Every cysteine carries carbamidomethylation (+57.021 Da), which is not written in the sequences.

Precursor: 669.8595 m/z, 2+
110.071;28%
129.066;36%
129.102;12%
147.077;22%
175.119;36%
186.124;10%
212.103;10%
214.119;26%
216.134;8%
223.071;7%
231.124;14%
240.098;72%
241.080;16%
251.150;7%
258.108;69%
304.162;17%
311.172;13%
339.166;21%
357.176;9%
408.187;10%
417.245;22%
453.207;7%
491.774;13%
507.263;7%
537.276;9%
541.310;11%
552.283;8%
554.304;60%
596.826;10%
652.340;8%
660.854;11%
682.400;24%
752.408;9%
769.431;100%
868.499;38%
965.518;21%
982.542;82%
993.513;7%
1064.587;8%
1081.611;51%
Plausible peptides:
1) EQVNVSKHIER (prob. 99%)
Mods: none | Chemical formula: C56H95N19O19 | Calculated mass: 1337.7052 Da | Error: -0.5 ppm | Bonds covered: 9 of 10
Peak assignments: 110.071 = imm. H; 175.119 = y1; 186.124 = internal-VN-CO; 214.119 = internal-VN; 216.134 = internal-SK; 240.098 = b2-H2O; 241.080 = b2-NH3; 251.150 = internal-HI; 258.108 = b2; 304.162 = y2; 339.166 = b3-H2O; 357.176 = b3; 417.245 = y3; 453.207 = b4-H2O; 491.774 = y8^2; 537.276 = y4-NH3; 541.310 = y9^2; 554.304 = y4; 596.826 = y10-NH3^2; 660.854 = parent-H2O^2; 682.400 = y5; 752.408 = y6-NH3; 769.431 = y6; 868.499 = y7; 965.518 = y8-NH3; 982.542 = y8; 1064.587 = y9-NH3; 1081.611 = y9

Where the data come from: Recorded for this sample: run type: standard. Peptides were fragmented with HCD. No biological sample was used; the peptides were synthesised.